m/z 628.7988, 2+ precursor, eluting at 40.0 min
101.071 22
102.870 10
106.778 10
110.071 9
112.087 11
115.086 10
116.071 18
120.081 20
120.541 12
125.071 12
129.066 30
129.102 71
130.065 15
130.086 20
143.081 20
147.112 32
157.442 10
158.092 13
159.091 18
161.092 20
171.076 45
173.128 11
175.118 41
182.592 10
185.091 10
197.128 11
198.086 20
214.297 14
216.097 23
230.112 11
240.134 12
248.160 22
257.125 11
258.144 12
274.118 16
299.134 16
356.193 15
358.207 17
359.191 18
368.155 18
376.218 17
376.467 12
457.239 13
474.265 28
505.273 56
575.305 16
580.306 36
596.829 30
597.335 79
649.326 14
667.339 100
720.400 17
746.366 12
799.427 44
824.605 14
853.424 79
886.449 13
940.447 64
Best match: AGSTSWSGFQTK [0.99]
Matched intensity: 52%
Protein's organism: Mus musculus
Observed mass: 1255.583 Da
Peak labels: {"101.07": "a2", "120.08": "imm F", "129.07": "b2", "129.10": "y1-H2O", "130.09": "y1-NH3", "147.11": "y1", "159.09": "imm W", "198.09": "b3-H2O", "216.10": "b3", "230.11": "int. QT", "248.16": "y2", "274.12": "int. SW", "299.13": "b4-H2O", "358.21": "y3-H2O", "359.19": "y3-NH3", "376.22": "y3", "505.27": "y4-H2O", "580.31": "y5", "649.33": "y6-H2O", "667.34": "y6", "853.42": "y7", "940.45": "y8"}

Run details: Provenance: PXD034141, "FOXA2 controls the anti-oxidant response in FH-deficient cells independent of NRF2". The sample comes from Mus musculus. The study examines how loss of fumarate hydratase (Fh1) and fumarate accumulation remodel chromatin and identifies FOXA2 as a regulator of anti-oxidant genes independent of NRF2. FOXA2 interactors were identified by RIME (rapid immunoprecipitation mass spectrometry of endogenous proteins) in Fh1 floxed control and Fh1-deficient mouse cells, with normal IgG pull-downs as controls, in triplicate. Recorded for this sample: strain: Fh1-/- clone 1 cell line; material: cells; genotype: Fh1 knockout; time: 48 hours culture; extract: RIME immunoprecipitation, on-bead tryptic digest. Digestion of the proteins employed trypsin. Instrument: Q Exactive HF (fragmentation by HCD).